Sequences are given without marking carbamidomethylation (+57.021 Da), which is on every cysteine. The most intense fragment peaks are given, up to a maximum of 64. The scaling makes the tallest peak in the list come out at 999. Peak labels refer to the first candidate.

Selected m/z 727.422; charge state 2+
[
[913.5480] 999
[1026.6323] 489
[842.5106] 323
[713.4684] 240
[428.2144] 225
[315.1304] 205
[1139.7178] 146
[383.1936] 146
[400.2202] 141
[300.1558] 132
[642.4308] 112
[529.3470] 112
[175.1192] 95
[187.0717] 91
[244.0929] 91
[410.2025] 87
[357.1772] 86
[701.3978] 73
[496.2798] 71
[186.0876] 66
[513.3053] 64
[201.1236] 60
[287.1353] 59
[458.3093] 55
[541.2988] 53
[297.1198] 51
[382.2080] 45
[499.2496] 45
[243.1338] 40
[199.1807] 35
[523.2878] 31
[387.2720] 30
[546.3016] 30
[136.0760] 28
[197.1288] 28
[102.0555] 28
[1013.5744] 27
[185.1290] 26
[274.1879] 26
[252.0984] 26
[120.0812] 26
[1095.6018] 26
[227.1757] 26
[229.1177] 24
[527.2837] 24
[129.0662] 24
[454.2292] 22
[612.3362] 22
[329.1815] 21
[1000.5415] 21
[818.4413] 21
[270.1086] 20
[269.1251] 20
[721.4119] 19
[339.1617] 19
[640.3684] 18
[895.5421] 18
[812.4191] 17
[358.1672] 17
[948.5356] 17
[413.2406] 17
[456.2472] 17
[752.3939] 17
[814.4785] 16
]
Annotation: 175.1192 [y1 +R], 274.1879 [y2 +V], 387.2720 [y3 +L], 458.3093 [y4 +A], 529.3470 [y5 +A], 642.4308 [y6 +I], 713.4684 [y7 +A], 842.5106 [y8 +E], 913.5480 [y9 +A], 1026.6323 [y10 +I], 1139.7178 [y11 +L], 129.0662 [b2 +AG], 186.0876 [b3 +G], 315.1304 [b4 +E], 428.2144 [b5 +L], 541.2988 [b6 +I], 612.3362 [b7 +A], 812.4191 [b9 +EA], 895.5421 [y9-H2O], 297.1198 [b4-H2O], 410.2025 [b5-H2O], 523.2878 [b6-H2O], 287.1353 [a4], 400.2202 [a5], 513.3053 [a6], 185.1290 [IA internal], 187.0717 [GE internal], 199.1807 [LI-CO internal], 227.1757 [LI internal], 243.1338 [EL internal], 244.0929 [GGE internal], 300.1558 [GEL internal], 357.1772 [GGEL internal], 413.2406 [GELI internal], 102.0555 [E immonium]
Peptide candidates:
#1 AGGELIAEAIAALVR (prob. 0.99)
Mods: none; Monoisotopic mass: 1452.8300 Da; Bonds covered: 13 of 14; Stretches of unproven order: A1-G2

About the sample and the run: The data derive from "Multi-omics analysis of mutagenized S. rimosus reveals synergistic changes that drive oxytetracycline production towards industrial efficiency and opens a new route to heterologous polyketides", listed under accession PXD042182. The sample is from Streptomyces rimosus subsp. rimosus. Enzymatic digestion was performed using trypsin. The spectra were recorded on Q Exactive HF. Fragment m/z values are singly charged equivalents where a charge could be assigned, and as recorded otherwise.